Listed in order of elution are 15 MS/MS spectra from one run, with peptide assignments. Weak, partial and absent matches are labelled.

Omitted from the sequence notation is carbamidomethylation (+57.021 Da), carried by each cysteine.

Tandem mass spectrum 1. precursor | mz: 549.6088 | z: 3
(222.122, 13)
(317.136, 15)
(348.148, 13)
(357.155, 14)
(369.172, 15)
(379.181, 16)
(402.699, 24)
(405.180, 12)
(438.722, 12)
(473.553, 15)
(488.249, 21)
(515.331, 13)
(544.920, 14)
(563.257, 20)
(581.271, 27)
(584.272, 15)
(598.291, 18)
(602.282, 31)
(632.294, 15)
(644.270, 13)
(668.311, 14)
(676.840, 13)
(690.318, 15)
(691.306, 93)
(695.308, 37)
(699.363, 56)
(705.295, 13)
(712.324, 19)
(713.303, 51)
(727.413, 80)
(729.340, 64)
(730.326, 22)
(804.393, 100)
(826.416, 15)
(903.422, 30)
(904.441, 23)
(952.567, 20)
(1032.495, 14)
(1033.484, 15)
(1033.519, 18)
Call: QKETQDLLN[Ammonia-loss]SCTVK (prob. 0.35)
Fragment annotation:
  357.155 b_6-NH3++
  369.172 b_3-NH3
  402.699 y_7++
  598.291 b_5-NH3
  691.306 y_6
  712.324 b_6-H2O
  713.303 b_6-NH3
  730.326 b_6
  804.393 y_7
  1032.495 y_9

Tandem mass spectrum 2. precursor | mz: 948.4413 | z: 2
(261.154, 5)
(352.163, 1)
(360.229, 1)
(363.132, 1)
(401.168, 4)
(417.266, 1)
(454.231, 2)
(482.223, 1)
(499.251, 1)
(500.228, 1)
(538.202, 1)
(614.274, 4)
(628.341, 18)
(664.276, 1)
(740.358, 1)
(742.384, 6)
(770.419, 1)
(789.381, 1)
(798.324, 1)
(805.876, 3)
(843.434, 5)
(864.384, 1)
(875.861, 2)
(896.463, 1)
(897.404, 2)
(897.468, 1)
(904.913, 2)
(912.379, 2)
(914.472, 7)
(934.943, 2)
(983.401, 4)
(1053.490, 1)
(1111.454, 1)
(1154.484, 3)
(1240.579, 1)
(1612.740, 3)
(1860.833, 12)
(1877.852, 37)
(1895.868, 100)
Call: DGLDVNS[Dehydrated]NNAATNPNGVNK (prob. 0.45); or DGLDVNSNNAAT[Dehydrated]NPNGVNK (prob. 0.20)
Localization is not certain.
Fragment annotation (first sequence):
  261.154 y_2
  360.229 y_3
  401.168 b_4
  482.223 b_5-H2O
  500.228 b_5
  614.274 b_6
  628.341 y_6
  742.384 y_7
  805.876 y_16++
  843.434 y_8
  896.463 y_9-H2O
  897.468 y_9-H2O 13C
  914.472 y_9
  1154.484 b_12

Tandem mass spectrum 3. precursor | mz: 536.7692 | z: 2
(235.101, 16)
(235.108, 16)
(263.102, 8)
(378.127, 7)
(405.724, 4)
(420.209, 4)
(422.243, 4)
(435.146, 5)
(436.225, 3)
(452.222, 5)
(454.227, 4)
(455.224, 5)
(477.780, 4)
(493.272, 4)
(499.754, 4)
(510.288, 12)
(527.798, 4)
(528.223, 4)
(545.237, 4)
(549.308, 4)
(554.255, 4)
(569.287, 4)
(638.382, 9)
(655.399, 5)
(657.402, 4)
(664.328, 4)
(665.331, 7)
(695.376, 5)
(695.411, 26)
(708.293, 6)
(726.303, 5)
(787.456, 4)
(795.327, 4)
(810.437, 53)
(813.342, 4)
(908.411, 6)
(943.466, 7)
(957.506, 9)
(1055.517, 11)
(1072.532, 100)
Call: DFDGKYSIK (prob. 0.99)
Share of listed intensity explained: 71%
Cleavages seen: 7 of 8
Order not shown by the fragments: I8-K9
Fragment annotation:
  235.108 a_2
  263.102 b_2
  378.127 b_3
  405.724 y_7++
  435.146 b_4
  493.272 y_4-NH3
  510.288 y_4
  545.237 b_5-H2O
  638.382 y_5
  695.411 y_6
  708.293 b_6-H2O
  726.303 b_6
  795.327 b_7-H2O
  810.437 y_7
  813.342 b_7
  908.411 b_8-H2O
  957.506 y_8
  1072.532 parent

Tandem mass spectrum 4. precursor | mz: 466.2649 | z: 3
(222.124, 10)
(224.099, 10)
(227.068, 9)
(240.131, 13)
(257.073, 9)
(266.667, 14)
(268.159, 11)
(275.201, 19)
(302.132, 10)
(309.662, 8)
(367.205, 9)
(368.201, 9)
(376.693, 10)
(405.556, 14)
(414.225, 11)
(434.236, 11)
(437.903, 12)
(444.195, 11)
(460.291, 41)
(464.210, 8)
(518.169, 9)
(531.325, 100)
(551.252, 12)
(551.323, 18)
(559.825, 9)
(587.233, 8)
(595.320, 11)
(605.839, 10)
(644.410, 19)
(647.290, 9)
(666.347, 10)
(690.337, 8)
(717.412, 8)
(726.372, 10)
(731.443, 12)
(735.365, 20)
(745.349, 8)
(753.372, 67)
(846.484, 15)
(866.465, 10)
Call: AISPT[Dehydrated]VDSIAGQKK (prob. 0.20); or AIS[Dehydrated]PTVDSIAGQKK (prob. 0.15)
Localization is not certain.
Fragment annotation (first sequence):
  434.236 b_5-H2O
  460.291 y_4
  531.325 y_5
  551.323 b_6
  644.410 y_6
  666.347 b_7
  731.443 y_7
  735.365 b_8-H2O
  753.372 b_8
  846.484 y_8
  866.465 b_9

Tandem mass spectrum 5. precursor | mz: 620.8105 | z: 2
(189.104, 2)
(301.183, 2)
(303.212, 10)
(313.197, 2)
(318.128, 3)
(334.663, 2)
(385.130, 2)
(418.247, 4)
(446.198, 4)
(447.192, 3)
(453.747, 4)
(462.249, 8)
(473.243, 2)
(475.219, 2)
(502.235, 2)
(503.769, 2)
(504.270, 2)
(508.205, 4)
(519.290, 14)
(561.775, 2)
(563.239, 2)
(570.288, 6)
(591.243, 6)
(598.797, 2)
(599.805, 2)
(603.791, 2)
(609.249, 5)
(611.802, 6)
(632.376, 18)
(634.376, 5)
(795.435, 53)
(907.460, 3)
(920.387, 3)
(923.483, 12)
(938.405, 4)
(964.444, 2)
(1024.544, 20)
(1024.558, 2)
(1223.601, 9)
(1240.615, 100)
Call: TDTQYLTDKR (prob. 0.99)
Share of listed intensity explained: 84%
Cleavages seen: 8 of 9
Order not shown by the fragments: K9-R10
Fragment annotation:
  303.212 y_2
  318.128 b_3
  418.247 y_3
  453.747 y_7-NH3++
  462.249 y_7++
  503.769 y_8-H2O++
  504.270 y_8-NH3++
  508.205 internal DTQY
  519.290 y_4
  561.775 y_9-NH3++
  570.288 y_9++
  591.243 b_5-H2O
  609.249 b_5
  611.802 parent-H2O++
  632.376 y_5
  795.435 y_6
  920.387 b_8-H2O
  923.483 y_7
  938.405 b_8
  1024.544 y_8
  1240.615 parent

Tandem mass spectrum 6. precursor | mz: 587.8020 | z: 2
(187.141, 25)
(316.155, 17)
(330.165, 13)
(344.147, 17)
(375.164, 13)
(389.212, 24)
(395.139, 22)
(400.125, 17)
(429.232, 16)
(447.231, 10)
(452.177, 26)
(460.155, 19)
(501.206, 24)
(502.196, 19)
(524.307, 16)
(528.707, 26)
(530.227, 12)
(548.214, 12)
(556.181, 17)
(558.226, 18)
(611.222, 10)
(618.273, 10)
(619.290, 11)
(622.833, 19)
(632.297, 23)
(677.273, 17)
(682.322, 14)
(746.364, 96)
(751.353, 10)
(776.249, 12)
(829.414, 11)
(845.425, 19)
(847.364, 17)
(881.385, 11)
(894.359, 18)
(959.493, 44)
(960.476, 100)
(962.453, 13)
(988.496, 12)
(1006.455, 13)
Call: unassigned

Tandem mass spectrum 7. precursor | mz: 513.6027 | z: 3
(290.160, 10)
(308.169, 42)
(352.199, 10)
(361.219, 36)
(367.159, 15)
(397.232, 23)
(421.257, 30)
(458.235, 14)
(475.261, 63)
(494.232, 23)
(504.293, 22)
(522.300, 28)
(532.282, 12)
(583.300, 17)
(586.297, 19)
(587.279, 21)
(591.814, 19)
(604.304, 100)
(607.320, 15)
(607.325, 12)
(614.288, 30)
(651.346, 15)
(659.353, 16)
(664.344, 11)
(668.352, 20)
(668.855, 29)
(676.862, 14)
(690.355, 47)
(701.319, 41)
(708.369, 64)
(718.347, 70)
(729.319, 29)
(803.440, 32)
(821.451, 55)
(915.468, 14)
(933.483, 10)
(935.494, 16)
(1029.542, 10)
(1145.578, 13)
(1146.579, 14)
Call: GEGIHLTLNENSVR (prob. 0.99)
Share of listed intensity explained: 74%
Cleavages seen: 9 of 13
Order not shown by the fragments: G1-E2, G3-I4, S12-R14
Fragment annotation:
  308.169 internal GIH
  352.199 internal HLT
  361.219 y_3
  421.257 internal GIHL
  458.235 y_4-NH3
  475.261 y_4
  494.232 b_5
  583.300 y_10-NH3++
  586.297 y_5-H2O
  587.279 y_5-NH3
  591.814 y_10++
  604.304 y_5
  607.320 b_6
  668.352 y_12-NH3++
  668.855 y_12-NH3++ 13C
  676.862 y_12++
  690.355 b_7-H2O
  701.319 y_6-NH3
  708.369 b_7
  718.347 y_6
  803.440 b_8-H2O
  821.451 b_8
  935.494 b_9

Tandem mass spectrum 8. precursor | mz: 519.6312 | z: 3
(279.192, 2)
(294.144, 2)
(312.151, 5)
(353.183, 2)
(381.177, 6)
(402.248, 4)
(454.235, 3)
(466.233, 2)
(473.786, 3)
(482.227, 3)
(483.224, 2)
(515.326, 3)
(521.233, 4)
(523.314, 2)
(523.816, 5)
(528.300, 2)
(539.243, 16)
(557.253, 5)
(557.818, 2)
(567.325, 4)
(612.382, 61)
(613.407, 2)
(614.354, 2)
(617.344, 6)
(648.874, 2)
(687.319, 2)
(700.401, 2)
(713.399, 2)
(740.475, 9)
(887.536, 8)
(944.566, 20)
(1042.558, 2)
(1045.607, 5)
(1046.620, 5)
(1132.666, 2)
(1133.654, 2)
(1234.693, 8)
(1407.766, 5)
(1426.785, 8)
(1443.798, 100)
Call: IQ[Ammonia-loss]VTSTGFKPIVQR (prob. 0.70)
Fragment annotation:
  402.248 y_3
  515.326 y_4
  523.314 y_9++
  557.818 y_10-H2O++
  612.382 y_5
  617.344 y_11++
  713.399 y_13-H2O++
  740.475 y_6
  887.536 y_7
  944.566 y_8
  1042.558 b_10
  1045.607 y_9
  1132.666 y_10
  1426.785 y_13-NH3
  1443.798 y_13

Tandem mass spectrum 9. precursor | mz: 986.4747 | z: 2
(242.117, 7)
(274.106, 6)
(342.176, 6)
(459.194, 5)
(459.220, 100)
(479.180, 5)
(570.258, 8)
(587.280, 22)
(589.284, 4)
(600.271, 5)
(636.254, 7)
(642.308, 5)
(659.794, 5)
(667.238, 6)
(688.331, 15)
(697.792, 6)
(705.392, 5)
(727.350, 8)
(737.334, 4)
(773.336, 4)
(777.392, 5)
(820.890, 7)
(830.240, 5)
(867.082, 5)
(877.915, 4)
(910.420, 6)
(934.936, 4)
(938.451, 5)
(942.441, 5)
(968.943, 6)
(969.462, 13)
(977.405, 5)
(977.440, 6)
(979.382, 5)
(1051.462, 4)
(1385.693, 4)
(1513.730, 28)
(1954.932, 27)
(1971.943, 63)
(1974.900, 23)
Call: GLIVHQGTDDFTTQPTGNA (prob. 0.90)
Share of listed intensity explained: 56%
Cleavages seen: 5 of 18
Order not shown by the fragments: G1-G7, T8-D9, D10-T12, P15-A19
Fragment annotation:
  274.106 internal GTD
  459.220 y_5
  479.180 internal TDDF
  570.258 y_6-NH3
  587.280 y_6
  688.331 y_7
  705.392 b_7
  1051.462 y_10
  1385.693 b_13
  1513.730 b_14
  1971.943 parent

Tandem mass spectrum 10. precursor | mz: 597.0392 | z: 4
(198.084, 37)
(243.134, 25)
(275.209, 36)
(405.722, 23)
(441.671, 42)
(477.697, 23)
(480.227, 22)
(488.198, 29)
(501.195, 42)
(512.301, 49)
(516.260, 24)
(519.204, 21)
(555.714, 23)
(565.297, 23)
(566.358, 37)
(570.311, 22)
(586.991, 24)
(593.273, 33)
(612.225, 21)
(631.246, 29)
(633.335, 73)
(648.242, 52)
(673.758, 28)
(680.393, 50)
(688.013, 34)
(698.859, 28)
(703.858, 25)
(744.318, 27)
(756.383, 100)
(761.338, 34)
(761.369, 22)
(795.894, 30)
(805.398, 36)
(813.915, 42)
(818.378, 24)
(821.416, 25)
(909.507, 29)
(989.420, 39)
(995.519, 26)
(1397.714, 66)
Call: TSQN[Deamidated]SELNNMQDLVEDYKKK (prob. 0.45); or TSQ[Deamidated]NSELNNMQDLVEDYKKK (prob. 0.35)
Localization is not certain.
Fragment annotation (first sequence):
  275.209 y_2
  405.722 y_6++
  501.195 b_5-H2O
  519.204 b_5
  566.358 y_4
  633.335 y_10++
  648.242 b_6
  698.859 y_11++
  744.318 b_7-NH3
  761.338 b_7
  909.507 y_7
  989.420 b_9

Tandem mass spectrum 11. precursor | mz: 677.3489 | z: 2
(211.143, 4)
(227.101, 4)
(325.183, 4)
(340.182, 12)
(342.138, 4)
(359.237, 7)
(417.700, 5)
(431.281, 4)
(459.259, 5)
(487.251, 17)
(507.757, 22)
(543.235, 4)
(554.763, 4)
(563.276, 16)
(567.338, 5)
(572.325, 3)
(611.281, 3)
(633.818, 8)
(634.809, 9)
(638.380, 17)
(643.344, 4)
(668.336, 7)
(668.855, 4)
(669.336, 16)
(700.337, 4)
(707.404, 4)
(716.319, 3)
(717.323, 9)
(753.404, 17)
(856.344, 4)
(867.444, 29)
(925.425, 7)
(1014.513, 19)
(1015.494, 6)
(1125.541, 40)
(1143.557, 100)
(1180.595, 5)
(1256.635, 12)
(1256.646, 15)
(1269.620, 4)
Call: PIEFNDAHAALR (prob. 0.99)
Share of listed intensity explained: 71%
Cleavages seen: 8 of 11
Order not shown by the fragments: H8-A9, A10-R12
Fragment annotation:
  211.143 b_2
  340.182 b_3
  359.237 y_3
  459.259 a_4
  487.251 b_4
  507.757 y_9++
  563.276 y_10-H2O++
  567.338 y_5
  638.380 y_6
  668.336 parent-H2O++
  716.319 b_6
  753.404 y_7
  867.444 y_8
  1014.513 y_9
  1125.541 y_10-H2O
  1143.557 y_10
  1256.635 y_11

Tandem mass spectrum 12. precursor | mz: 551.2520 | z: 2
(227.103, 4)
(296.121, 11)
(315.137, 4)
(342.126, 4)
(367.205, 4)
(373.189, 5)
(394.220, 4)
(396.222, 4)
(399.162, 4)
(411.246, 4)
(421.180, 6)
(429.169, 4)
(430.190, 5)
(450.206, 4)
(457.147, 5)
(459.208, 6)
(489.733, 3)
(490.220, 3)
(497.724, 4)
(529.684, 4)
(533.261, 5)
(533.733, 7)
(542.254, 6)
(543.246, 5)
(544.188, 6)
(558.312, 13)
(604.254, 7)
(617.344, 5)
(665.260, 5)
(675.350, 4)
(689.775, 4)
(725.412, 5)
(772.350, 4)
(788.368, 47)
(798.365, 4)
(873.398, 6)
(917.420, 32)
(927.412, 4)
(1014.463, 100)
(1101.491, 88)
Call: SPEDDFHVR (prob. 0.99)
Share of listed intensity explained: 64%
Cleavages seen: 5 of 8
Order not shown by the fragments: H7-R9
Fragment annotation:
  227.103 internal PE
  296.121 b_3-H2O
  394.220 y_3-NH3
  411.246 y_3
  450.206 y_7-H2O++
  459.208 y_7++
  544.188 b_5
  558.312 y_4
  788.368 y_6
  1014.463 y_8
  1101.491 parent

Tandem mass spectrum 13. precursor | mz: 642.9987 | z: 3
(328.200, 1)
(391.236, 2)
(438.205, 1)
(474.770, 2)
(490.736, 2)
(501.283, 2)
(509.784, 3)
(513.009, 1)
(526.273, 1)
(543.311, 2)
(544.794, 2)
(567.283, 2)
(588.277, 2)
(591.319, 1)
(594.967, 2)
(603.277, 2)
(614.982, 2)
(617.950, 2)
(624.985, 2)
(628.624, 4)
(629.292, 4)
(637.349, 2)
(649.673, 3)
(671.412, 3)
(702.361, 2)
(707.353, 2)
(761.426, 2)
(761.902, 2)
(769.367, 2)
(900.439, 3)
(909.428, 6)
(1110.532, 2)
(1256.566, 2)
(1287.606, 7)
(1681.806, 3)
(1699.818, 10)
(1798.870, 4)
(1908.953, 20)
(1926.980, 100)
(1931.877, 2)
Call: KVTVDKFEAS[Dehydrated]AGWFMTK (prob. 0.85)
Share of listed intensity explained: 63%
Cleavages seen: 8 of 16
Order not shown by the fragments: T3-D5, F7-E8, S10-A11, G12-W13, F14-K17
Fragment annotation:
  490.736 y_9++
  509.784 b_9++
  526.273 y_4
  543.311 b_5
  671.412 b_6
  769.367 y_6
  909.428 y_8
  1256.566 y_11
  1681.806 y_15-H2O
  1699.818 y_15
  1798.870 y_16
  1926.980 parent

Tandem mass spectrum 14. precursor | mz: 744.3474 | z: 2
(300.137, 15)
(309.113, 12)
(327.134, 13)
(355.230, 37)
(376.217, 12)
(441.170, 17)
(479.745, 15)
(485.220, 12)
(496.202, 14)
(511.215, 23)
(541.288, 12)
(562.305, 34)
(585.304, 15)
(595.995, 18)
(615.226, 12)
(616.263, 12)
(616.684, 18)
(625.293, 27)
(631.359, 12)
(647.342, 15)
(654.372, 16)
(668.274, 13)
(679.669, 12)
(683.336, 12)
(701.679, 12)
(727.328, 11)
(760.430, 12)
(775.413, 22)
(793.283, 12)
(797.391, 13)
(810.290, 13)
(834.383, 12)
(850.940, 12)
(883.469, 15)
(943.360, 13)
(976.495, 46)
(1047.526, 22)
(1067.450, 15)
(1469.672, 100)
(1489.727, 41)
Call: PDNNASNNVWTAGK (prob. 0.90)
Share of listed intensity explained: 27%
Cleavages seen: 6 of 13
Order not shown by the fragments: P1-N3, S6-N7, N8-V9, T11-K14
Fragment annotation:
  309.113 b_3-H2O
  327.134 b_3
  376.217 y_4
  441.170 b_4
  479.745 y_9-H2O++
  562.305 y_5
  775.413 y_7
  810.290 b_8-NH3
  976.495 y_9
  1047.526 y_10

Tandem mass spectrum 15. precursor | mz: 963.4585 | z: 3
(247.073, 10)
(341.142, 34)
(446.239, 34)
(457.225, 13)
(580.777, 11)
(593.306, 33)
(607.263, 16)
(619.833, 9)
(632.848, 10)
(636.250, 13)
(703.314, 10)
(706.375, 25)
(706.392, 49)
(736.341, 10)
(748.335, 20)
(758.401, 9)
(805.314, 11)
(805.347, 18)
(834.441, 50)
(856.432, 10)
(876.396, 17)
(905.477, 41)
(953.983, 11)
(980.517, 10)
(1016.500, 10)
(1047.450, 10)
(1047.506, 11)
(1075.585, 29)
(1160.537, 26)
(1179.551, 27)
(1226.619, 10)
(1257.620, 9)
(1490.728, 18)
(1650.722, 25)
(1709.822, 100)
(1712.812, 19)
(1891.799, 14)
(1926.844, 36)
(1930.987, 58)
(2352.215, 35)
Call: LMNTENN[Deamidated]FTLPGADMYLGAQLFDGVR (prob. 0.50); or LMNTENNFTLPGADMYLGAQLFDGVR with an M+1 precursor (prob. 0.15); or LMNTEN[Deamidated]NFTLPGADMYLGAQLFDGVR (prob. 0.10); or LMN[Deamidated]TENNFTLPGADMYLGAQLFDGVR (prob. 0.05)
Fragment annotation (first sequence):
  446.239 y_4
  593.306 y_5
  619.833 y_11++
  703.314 b_6
  706.392 y_6
  834.441 y_7
  905.477 y_8
  953.983 y_18-NH3++
  1075.585 y_10
  1179.551 b_10
  1650.722 b_15
  1709.822 y_16
  1926.844 b_17

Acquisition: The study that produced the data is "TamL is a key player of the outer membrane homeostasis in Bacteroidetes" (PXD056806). Organism of origin: Flavobacterium johnsoniae. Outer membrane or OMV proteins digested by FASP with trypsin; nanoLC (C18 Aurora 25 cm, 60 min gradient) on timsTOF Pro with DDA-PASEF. Conditions of this sample: medium: CYE medium. Protease used: trypsin. Mass spectrometer: timsTOF Pro.